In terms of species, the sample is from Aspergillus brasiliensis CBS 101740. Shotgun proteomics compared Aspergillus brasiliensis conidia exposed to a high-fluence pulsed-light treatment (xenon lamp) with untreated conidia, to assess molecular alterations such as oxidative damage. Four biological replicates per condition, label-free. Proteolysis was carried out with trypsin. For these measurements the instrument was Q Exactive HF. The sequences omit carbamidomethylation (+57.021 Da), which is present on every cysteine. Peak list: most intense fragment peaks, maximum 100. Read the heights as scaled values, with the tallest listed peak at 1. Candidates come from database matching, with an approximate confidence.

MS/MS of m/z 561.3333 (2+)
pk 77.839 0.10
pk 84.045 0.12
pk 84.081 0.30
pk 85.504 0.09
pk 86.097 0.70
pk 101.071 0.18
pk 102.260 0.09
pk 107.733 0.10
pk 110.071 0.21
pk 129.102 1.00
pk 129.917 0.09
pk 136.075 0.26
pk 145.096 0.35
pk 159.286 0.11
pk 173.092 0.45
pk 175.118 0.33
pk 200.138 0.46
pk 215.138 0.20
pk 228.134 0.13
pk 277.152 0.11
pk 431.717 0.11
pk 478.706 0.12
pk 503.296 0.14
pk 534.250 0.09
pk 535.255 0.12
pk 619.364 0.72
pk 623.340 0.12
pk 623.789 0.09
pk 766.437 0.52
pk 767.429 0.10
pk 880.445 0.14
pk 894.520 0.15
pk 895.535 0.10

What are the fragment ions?
y5	619.364
L/I immonium	86.097
y6	766.437
a2	200.138
y1	175.118
K-NH3 immonium	84.081
H immonium	110.071
y7	894.520
b4	503.296
b2	228.134

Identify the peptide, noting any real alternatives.
NLKFPLPHR
Chance of being right: 98%

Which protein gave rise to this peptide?
60S ribosomal protein L20 (ASPBRDRAFT_40340, A0A1L9UTL2), residues 153 to 161.

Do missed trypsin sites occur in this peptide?
Yes; the enzyme missed 1, after K3.

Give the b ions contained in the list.
b2 and b4.

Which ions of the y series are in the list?
y1, y5, y6 and y7.